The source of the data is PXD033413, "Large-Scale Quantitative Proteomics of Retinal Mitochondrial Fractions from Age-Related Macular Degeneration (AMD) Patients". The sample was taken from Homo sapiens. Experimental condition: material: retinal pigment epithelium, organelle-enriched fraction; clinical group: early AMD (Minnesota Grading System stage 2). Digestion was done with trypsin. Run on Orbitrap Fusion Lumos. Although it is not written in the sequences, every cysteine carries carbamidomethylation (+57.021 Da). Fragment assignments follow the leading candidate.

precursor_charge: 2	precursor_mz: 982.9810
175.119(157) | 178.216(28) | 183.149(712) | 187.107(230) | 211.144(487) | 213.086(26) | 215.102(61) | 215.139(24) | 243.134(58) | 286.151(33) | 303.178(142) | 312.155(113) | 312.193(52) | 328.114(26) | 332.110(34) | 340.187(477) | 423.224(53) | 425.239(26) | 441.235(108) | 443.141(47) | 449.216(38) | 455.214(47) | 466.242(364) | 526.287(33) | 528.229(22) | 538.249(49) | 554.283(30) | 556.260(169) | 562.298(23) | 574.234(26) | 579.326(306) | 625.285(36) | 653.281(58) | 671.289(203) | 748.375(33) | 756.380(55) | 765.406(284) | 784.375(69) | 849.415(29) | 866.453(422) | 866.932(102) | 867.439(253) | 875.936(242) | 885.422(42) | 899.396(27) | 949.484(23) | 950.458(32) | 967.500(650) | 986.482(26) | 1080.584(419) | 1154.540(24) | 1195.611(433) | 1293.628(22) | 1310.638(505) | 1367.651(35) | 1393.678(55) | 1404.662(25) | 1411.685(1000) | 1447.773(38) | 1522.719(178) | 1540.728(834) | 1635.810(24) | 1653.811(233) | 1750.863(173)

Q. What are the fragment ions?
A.
1411.685 y11
1540.728 y12
183.149 int(PL-CO)
967.500 y7
1310.638 y10
211.144 int(PL)
340.187 int(PLE)
1195.611 y9
866.453 y6
1080.584 y8
466.242 y3
579.326 y4
765.406 y5
875.936 y14 2+
1653.811 y13
187.107 a2
671.289 int(PLETDD)
1522.719 y12-H2O
1750.863 y14
556.260 int(PLETD)
175.119 y1
303.178 y2
312.155 b3
441.235 int(PLET)
866.932 y14-H2O 2+
215.102 b2
243.134 int(LE)
1393.678 y11-H2O
449.216 y3-NH3
332.110 int(TDD)
286.151 y2-NH3
748.375 y5-NH3
526.287 a5
554.283 b5
425.239 b4
1635.810 y13-H2O
215.139 int(LT)
562.298 y4-NH3
949.484 y7-H2O

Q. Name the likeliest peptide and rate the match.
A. {"DVPLETDDLTTWLYQR": 0.99}